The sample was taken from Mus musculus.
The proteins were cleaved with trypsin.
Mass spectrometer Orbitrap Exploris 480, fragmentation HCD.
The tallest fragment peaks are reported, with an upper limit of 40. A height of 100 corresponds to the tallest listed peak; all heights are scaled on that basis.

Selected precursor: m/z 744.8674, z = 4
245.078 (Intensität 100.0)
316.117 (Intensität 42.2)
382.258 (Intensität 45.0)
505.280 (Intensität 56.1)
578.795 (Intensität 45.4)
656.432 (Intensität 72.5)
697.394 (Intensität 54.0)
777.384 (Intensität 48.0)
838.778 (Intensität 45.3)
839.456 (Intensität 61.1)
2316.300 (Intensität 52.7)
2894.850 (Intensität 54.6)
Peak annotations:
y6+: 656.432
y13++: 697.394
y24+++: 838.778
b2+ +DE: 245.078
b3+ +A: 316.117
Sequence: DEAM(+15.99)AIGGHWSPSLDGPNPEKDPSVLIK 60%; or anything else 40%
Neutral mass: 2975.440 Da